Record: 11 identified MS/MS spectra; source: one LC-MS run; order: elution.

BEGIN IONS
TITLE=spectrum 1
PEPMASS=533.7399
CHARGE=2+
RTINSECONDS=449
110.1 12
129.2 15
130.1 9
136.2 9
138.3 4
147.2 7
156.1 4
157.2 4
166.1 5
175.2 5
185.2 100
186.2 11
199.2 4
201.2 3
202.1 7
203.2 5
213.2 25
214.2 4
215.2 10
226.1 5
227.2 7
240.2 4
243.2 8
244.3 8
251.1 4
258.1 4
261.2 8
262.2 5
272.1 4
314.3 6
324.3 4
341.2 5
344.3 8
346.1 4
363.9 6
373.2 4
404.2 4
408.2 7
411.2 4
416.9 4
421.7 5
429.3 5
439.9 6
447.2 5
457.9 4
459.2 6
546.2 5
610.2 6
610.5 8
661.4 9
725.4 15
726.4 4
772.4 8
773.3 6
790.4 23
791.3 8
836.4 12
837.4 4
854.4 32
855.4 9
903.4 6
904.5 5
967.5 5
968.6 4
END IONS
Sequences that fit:
- VLEDSDM[+15.9949]NK, 99%
Modified residues: oxidation on M7; Protein match: Endoplasmic reticulum chaperone BIP (Hsc70-3, A0A7M6URI6); Species: Apis mellifera
Peak annotations: 185.2 (a2+), 854.4 (y7+), 213.2 (b2+), 725.4 (y6+), 129.2 (y1-H2O+), 836.4 (y7-H2O+), 855.4 (y7+ M+1), 610.5 (y5+), 261.2 (y2+), 243.2 (y2-H2O+), 408.2 (y3+), 147.2 (y1+), 903.4 (b8-NH3+), 314.3 (a3+), 967.5 (y8+), 429.3 (a4+), 904.5 (b8-NH3+ M+1), 726.4 (y6+ M+1), 968.6 (y8+ M+1), 324.3 (b3-H2O+)

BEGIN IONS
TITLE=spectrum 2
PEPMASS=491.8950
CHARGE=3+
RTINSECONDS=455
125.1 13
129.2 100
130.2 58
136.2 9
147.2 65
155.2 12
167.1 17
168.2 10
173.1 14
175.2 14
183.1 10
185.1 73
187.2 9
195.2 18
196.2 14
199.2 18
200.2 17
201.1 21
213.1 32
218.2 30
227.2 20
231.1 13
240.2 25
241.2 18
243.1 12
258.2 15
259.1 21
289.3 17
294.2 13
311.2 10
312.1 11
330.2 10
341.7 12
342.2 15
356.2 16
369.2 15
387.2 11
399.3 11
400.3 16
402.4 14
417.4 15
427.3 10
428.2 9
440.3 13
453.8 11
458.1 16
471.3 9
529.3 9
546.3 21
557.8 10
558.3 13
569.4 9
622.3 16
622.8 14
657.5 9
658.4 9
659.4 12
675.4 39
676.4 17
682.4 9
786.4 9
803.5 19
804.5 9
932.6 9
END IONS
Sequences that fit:
- DPEEAEKEEQAAK, 99%
Modified residues: none; Protein match: Small ribosomal subunit protein uS2 (410486, A0A7M7IVZ1); Species: Apis mellifera
Peak annotations: 129.2 (y1-H2O+), 185.1 (a2+), 147.2 (y1+), 675.4 (y6+), 213.1 (b2+), 218.2 (y2+), 201.1 (y2-NH3+), 546.3 (y5+), 803.5 (y7+), 195.2 (b2-H2O+), 289.3 (y3+), 676.4 (y6+ M+1), 400.3 (b7++ or y4-NH3+), 342.2 (b3+), 417.4 (y4+), 402.4 (y7++), 399.3 (y4-H2O+), 471.3 (b4+), 804.5 (y7+ M+1), 932.6 (y8+), 529.3 (b9++ or y5-NH3+)

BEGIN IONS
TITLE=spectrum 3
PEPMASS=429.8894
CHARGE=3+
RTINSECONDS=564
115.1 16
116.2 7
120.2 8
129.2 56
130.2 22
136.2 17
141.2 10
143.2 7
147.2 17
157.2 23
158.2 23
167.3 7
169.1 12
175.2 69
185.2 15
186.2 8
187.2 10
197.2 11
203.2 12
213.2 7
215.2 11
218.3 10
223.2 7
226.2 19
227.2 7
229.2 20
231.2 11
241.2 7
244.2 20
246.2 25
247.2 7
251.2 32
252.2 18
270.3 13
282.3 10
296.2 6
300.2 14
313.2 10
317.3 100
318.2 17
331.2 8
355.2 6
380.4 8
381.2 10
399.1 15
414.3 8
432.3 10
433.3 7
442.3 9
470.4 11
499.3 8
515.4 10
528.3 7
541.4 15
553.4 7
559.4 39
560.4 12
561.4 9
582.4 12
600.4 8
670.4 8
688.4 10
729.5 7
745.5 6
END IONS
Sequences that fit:
- SDKPATEEIAAR, 99%
Modified residues: none; Protein match: Zinc finger protein on ecdysone puffs isoform X1 (LOC408565, A0A7M7R4I6); Species: Apis mellifera
Peak annotations: 317.3 (y3+), 175.2 (y1+), 559.4 (y5+), 246.2 (y2+), 229.2 (y2-NH3+), 185.2 (b2-H2O+), 541.4 (y5-H2O+), 560.4 (y5+ M+1), 203.2 (b2+), 313.2 (b3-H2O+), 688.4 (y6+), 600.4 (b6+), 331.2 (b3+), 499.3 (b5+), 729.5 (b7+)

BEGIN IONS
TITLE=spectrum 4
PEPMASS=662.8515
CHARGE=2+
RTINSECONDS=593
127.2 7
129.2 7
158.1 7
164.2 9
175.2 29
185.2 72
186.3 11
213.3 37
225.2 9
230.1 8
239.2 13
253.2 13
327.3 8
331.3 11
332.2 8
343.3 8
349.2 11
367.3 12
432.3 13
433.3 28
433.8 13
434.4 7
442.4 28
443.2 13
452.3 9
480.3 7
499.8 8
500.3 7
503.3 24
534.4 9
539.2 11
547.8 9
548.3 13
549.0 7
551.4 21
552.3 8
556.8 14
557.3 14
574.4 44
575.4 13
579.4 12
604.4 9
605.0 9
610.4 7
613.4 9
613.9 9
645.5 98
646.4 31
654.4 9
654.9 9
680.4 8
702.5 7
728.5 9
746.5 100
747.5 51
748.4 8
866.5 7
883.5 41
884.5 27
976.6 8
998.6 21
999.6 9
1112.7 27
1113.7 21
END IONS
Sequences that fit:
- VLNDHTAAATGVR, 99%
Modified residues: none; Protein match: Pre-mRNA-processing factor 19 (408750, A0A7M7R4T2); Species: Apis mellifera
Peak annotations: 746.5 (y8+), 645.5 (y7+), 185.2 (a2+), 747.5 (y8+ M+1), 574.4 (y6+), 883.5 (y9+), 213.3 (b2+), 646.4 (y7+ M+1), 175.2 (y1+), 442.4 (b4+ or y9++), 884.5 (y9+ M+1), 1112.7 (y11+), 503.3 (y5+), 551.4 (a5+), 1113.7 (y11+ M+1), 998.6 (y10+), 556.8 (y11++), 575.4 (y6+ M+1), 432.3 (y4+), 579.4 (b5+), 331.3 (y3+), 999.6 (y10+ M+1), 728.5 (y8-H2O+), 613.4 (y12++), 680.4 (b6+), 499.8 (y10++), 976.6 (b10-H2O+), 327.3 (b3+), 158.1 (y1-NH3+), 866.5 (y9-NH3+)

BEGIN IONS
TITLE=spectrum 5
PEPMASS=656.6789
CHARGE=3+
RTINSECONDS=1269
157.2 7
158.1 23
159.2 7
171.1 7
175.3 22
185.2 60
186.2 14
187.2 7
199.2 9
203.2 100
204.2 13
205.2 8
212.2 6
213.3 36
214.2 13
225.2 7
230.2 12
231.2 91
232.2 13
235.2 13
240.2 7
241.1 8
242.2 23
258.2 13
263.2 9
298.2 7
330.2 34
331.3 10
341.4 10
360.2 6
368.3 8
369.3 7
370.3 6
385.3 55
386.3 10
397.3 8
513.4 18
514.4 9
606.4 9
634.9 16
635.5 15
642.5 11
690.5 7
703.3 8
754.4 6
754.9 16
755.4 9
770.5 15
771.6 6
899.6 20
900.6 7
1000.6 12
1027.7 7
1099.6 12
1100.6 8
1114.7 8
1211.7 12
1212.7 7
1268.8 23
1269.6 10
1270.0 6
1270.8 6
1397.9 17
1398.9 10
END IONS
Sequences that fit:
- MVVIQEGPSQEQEKPLR, 99%
Modified residues: none; Protein match: Far upstream element-binding protein 3 (552294, A0A7M7IG41); Species: Apis mellifera
Peak annotations: 203.2 (a2+), 231.2 (b2+), 385.3 (y3+), 213.3 (b2-H2O+), 330.2 (b3+), 158.1 (y1-NH3+), 1268.8 (y11+), 175.3 (y1+), 899.6 (y7+), 513.4 (y4+), 1397.9 (y12+), 634.9 (y11++), 770.5 (y6+), 1211.7 (y10+), 642.5 (y5+), 1269.6 (y11+ M+1), 386.3 (y3+ M+1), 1398.9 (y12+ M+1), 606.4 (y10++), 1114.7 (y9+), 368.3 (y3-NH3+), 1212.7 (y10+ M+1), 690.5 (y12-H2O++), 1027.7 (y8+), 157.2 (y1-H2O+), 900.6 (y7+ M+1), 754.4 (y13-H2O++), 771.6 (y6+ M+1)

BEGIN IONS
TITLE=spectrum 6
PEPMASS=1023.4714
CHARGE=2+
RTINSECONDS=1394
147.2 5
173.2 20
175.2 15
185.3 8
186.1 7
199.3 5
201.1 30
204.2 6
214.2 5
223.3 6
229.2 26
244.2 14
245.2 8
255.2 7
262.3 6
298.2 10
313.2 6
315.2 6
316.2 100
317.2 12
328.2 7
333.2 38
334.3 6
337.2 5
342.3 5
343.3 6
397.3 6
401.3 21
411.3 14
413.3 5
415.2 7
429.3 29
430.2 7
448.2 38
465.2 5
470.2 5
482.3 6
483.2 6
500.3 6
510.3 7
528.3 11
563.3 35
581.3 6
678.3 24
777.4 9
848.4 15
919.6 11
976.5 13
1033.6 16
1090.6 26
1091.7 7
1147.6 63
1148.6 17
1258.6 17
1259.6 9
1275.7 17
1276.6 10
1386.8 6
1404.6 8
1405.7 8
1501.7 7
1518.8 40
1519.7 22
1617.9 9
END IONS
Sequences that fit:
- SLDLVNEQGGGGAAVDDDASR, 99%
Modified residues: none; Protein match: Microtubule-actin cross-linking factor 1 isoform X1 (LOC408779, A0A7M7MKD6); Species: Apis mellifera
Peak annotations: 316.2 (b3+), 1147.6 (y13+), 1518.8 (y16+), 333.2 (y3+), 448.2 (y4+), 563.3 (y5+), 201.1 (b2+), 429.3 (b4+), 1090.6 (y12+), 678.3 (y6+), 1519.7 (y16+ M+1), 401.3 (a4+), 173.2 (a2+), 1275.7 (y14+), 1148.6 (y13+ M+1), 1258.6 (y14-NH3+), 1033.6 (y11+), 175.2 (y1+), 848.4 (y8+), 411.3 (b4-H2O+), 244.2 (y2-H2O+), 976.5 (y10+), 919.6 (y9+), 528.3 (b5+), 298.2 (b3-H2O+), 1276.6 (y14+ M+1), 777.4 (y7+), 1617.9 (y17+), 1259.6 (y14-NH3+ M+1), 1405.7 (y15+ M+1), 1404.6 (y15+), 510.3 (b5-H2O+), 1091.7 (y12+ M+1), 1501.7 (y16-NH3+), 500.3 (a5+), 262.3 (y2+), 315.2 (y3-H2O+), 1386.8 (y15-H2O+)

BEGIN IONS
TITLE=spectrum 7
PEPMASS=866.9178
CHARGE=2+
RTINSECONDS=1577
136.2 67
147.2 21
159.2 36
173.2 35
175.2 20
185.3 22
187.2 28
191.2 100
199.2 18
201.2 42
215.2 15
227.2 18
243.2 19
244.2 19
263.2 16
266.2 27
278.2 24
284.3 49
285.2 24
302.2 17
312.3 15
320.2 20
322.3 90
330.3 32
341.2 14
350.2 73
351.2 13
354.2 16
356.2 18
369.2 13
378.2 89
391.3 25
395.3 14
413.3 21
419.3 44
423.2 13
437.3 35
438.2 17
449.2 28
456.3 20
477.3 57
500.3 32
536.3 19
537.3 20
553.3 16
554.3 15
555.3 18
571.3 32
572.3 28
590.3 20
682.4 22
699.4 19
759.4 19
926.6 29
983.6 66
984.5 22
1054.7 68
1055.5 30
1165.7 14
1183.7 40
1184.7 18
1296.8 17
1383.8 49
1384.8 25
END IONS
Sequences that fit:
- YWSLEAGGGIQASEHK, 99%
Modified residues: none; Protein match: Protein singed (412722, A0A7M7IGN5); Species: Apis mellifera
Peak annotations: 322.3 (a2+), 350.2 (b2+), 1054.7 (y11+), 983.6 (y10+), 284.3 (y2+), 1383.8 (y14+), 419.3 (b3-H2O+), 1183.7 (y12+), 159.2 (imm(W)), 437.3 (b3+), 571.3 (y5+), 500.3 (y4+), 1055.5 (y11+ M+1), 926.6 (y9+), 266.2 (y2-H2O+), 1384.8 (y14+ M+1), 984.5 (y10+ M+1), 682.4 (y6-NH3+), 147.2 (y1+), 413.3 (y3+), 699.4 (y6+), 1184.7 (y12+ M+1), 1296.8 (y13+), 553.3 (y5-H2O+), 395.3 (y3-H2O+), 351.2 (b2+ M+1)

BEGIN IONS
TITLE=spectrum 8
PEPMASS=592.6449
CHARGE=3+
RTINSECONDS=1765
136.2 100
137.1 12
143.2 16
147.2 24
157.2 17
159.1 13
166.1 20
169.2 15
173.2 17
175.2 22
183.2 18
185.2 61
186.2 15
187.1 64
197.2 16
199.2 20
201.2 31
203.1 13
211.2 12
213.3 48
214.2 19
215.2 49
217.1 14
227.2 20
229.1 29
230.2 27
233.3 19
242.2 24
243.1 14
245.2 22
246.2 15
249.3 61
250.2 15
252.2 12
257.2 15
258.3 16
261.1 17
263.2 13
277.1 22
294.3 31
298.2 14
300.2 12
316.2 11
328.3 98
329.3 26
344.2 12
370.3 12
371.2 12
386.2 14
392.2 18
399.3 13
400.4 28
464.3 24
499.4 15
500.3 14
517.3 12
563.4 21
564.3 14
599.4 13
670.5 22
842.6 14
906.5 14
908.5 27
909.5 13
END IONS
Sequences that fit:
- LQQTQATVDEVVGIM[+15.9949]K, 90%
Modified residues: oxidation on M15; Protein match: Synaptobrevin-1 (LOC725310, A0A7M7FYN4); Species: Apis mellifera
Peak annotations: 294.3 (y2+), 147.2 (y1+), 242.2 (b2+), 464.3 (y4+), 670.5 (b6+), 277.1 (y2-NH3+), 563.4 (y5+), 906.5 (y8+), 599.4 (b5+), 370.3 (b3+)

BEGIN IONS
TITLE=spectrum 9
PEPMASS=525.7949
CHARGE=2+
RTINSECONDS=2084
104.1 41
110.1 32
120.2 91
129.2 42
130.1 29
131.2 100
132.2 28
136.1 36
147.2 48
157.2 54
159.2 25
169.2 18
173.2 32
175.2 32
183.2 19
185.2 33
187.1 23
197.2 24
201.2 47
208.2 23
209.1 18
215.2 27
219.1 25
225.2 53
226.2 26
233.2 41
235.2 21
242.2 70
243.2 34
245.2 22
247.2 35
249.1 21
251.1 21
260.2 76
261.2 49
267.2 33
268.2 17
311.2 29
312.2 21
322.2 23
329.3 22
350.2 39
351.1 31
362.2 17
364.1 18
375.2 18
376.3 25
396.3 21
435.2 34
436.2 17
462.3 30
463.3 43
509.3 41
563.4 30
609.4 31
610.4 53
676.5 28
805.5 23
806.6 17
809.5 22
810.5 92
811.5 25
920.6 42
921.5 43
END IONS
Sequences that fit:
- LQSIFSDLK, 99%
Modified residues: none; Protein match: Alpha-2-macroglobulin receptor-associated protein (411533, A0A7M7R552); Species: Apis mellifera
Peak annotations: 120.2 (imm(F)), 260.2 (y2+), 242.2 (b2+), 225.2 (b2-NH3+), 147.2 (y1+), 129.2 (y1-H2O+), 609.4 (y5+), 462.3 (y4+), 311.2 (b3-H2O+), 676.5 (b6+), 329.3 (b3+), 809.5 (y7+), 375.2 (y3+)

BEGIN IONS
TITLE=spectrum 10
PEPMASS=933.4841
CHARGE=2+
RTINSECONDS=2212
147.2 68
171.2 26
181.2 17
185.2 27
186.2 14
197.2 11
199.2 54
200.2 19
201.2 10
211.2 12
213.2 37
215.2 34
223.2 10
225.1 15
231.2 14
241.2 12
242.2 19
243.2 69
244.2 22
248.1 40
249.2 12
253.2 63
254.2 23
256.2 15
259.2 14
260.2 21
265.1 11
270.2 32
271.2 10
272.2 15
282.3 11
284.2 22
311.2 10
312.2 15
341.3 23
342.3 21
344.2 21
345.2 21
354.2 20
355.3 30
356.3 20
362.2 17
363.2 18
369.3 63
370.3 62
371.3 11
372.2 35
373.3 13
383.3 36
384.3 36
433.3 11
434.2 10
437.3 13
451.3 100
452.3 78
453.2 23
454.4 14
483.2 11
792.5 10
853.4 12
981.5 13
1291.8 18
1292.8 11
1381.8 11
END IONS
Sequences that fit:
- IEELSNELNHANELLK, 90%
Modified residues: none; Protein match: Nucleoprotein TPR (LOC412508, A0A7M7GU02); Species: Apis mellifera
Peak annotations: 243.2 (b2+), 147.2 (y1+), 372.2 (b3+), 215.2 (a2+), 355.3 (y3-H2O+), 260.2 (y2+), 344.2 (a3+), 354.2 (b3-H2O+), 242.2 (y2-H2O+), 225.1 (b2-H2O+), 1381.8 (y12+)

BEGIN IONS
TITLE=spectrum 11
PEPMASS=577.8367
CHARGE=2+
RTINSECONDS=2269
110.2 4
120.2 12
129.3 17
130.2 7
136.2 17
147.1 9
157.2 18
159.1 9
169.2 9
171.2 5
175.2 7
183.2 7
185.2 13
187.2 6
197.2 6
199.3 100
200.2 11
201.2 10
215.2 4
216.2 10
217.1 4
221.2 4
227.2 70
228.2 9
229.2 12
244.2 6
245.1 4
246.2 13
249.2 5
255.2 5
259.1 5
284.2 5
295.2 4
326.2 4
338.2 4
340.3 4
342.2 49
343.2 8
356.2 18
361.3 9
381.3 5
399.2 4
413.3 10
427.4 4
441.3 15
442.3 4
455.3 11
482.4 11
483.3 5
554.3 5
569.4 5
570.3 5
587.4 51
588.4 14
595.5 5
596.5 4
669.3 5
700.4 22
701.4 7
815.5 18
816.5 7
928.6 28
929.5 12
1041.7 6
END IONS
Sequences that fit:
- ILLDLPEDVK, 99%
Modified residues: none; Protein match: E3 UFM1-protein ligase 1 homolog (LOC411483, A0A7M7GAL1); Species: Apis mellifera
Peak annotations: 199.3 (a2+), 227.2 (b2+), 587.4 (y5+), 928.6 (y8+), 700.4 (y6+), 815.5 (y7+), 129.3 (y1-H2O+), 588.4 (y5+ M+1), 246.2 (y2+), 929.5 (y8+ M+1), 229.2 (y2-NH3+), 455.3 (b4+), 361.3 (y3+), 147.1 (y1+), 701.4 (y6+ M+1), 816.5 (y7+ M+1), 1041.7 (y9+), 340.3 (b3+), 427.4 (a4+)

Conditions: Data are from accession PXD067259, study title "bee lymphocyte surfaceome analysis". Sample: Apis mellifera. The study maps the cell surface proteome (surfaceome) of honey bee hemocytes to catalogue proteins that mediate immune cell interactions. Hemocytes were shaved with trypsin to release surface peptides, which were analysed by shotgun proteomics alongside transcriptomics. Hemolymph hemocytes pelleted, washed with EDTA-DPBS or EDTA-ABC, cell-surface shaving with trypsin 1 h at 37°C, supernatant further digested 16 h, Omix tip cleanup; nano LC (uPAC column) on Orbitrap Exploris 240, 60 min DDA shotgun. Conditions of this sample: material: hemocytes; extract: cell-surface tryptic shaving peptides. The peptides result from digestion with trypsin. Instrument: Orbitrap Exploris 240, HCD. Low-resolution MS/MS; allow 0.5 m/z on fragment masses.